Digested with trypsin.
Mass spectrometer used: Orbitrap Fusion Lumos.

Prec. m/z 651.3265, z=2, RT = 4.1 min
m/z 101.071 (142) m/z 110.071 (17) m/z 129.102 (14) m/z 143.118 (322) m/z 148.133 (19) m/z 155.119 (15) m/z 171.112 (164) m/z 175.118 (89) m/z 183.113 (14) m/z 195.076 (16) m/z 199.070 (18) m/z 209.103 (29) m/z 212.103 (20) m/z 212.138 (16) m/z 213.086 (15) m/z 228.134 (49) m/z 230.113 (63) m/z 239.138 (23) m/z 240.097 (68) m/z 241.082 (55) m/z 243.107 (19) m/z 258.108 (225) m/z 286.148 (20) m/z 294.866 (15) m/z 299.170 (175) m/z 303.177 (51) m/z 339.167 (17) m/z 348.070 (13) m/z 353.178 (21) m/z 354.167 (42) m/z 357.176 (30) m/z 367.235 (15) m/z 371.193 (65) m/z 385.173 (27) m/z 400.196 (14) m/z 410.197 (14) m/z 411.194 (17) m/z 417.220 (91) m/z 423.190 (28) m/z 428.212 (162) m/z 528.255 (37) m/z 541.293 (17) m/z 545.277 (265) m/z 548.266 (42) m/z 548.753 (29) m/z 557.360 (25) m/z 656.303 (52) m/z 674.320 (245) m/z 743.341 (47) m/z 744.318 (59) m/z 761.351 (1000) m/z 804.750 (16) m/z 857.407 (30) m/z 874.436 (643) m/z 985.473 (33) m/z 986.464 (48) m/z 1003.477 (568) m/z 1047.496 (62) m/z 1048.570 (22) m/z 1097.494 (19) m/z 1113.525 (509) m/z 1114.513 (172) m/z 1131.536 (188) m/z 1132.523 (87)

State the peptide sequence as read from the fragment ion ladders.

Neutral mass 1300.638 Da (precursor m/z 651.3265, 2+).

The y ladder begins at 19.018 (water plus a proton) and is read from the C-terminus:
y1 175.118: +156.100 = R
y2 303.177: +128.059 = Q
y3 417.220: +114.043 = N
y4 545.277: +128.057 = Q
y5 674.320: +129.043 = E
y6 761.351: +87.031 = S
y7 874.436: +113.085 = L/I
y8 1003.477: +129.041 = E
y9 1131.536: +128.059 = Q
From the final y ion to the full peptide (MH+): 170.11 = possibly A + V, or G + L/I

b ladder from the N-terminus, baseline proton = 1.007:
b2 171.112: +170.105 = possibly A + V, or G + L/I
b3 299.170: +128.058 = Q
b4 428.212: +129.042 = E
b5 541.293: +113.081 = L/I

Putting the steps together: [gap 170.105]QELSEQNQR. This is not a full sequence. I and L are not distinguished.

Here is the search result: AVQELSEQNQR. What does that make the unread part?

The gap of 170.105 is AV, calculated 170.106.
The peptide's calculated mass is 1300.637 Da.

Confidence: 99%
Annotation: 101.07 = imm(Q), 143.12 = a2, 171.11 = b2, 175.12 = y1, 228.13 = internal VQ, 230.11 = internal QE-CO, 240.10 = internal QE-H2O, 243.11 = internal QN, 258.11 = internal QE, 286.15 = y2-NH3, 299.17 = b3, 303.18 = y2, 339.17 = internal VQE-H2O, 353.18 = internal QEL-H2O, 357.18 = internal VQE, 371.19 = internal QEL, 400.20 = y3-NH3, 417.22 = y3, 428.21 = b4, 528.26 = y4-NH3, 541.29 = b5, 545.28 = y4, 656.30 = y5-H2O, 674.32 = y5, 743.34 = y6-H2O, 744.32 = y6-NH3, 761.35 = y6, 857.41 = y7-NH3, 874.44 = y7, 985.47 = y8-H2O, 1003.48 = y8, 1113.53 = y9-H2O, 1114.51 = y9-NH3, 1131.54 = y9